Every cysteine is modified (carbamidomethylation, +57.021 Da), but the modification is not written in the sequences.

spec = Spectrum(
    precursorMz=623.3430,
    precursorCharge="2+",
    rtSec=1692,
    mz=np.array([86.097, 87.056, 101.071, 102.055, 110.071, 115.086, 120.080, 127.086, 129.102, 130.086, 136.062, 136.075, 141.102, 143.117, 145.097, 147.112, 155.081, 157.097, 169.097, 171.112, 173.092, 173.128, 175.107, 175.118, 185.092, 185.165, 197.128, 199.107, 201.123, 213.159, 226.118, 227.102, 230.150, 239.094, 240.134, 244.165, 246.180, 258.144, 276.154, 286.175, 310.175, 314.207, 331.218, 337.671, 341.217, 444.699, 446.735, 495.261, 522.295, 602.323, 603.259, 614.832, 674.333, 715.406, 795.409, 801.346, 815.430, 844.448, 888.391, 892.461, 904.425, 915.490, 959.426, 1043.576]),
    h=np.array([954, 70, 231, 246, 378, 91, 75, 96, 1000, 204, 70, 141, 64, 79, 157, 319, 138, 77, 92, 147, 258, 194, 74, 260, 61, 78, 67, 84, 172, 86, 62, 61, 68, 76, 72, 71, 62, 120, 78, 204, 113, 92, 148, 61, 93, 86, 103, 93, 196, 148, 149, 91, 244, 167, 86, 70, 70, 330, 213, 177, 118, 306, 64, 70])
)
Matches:
  TTKAEIAELNR	0.99
Elemental formula: C52H92N16O19
Mass error: -0.8 ppm
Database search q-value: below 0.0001
Precursor neutral mass: 1244.671 Da
Stretches of unproven order: A4-I6, L9-N10
Fragment assignments:
86.10  L/I immonium
87.06  N immonium
102.06  E immonium
175.11  a2
175.12  y1
185.09  b2-H2O
522.30  y9^2
602.32  y5
614.83  parent-NH3^2
715.41  b7
844.45  b8
915.49  y8
1043.58  y9

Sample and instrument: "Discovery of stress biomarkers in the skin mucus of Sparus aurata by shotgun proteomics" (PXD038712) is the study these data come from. Origin (species): Sparus aurata. Sample details: material: skin mucus; treatment: hypoxia. Enzyme used for proteolysis: trypsin. The mass spectrometer used for acquisition was Q Exactive.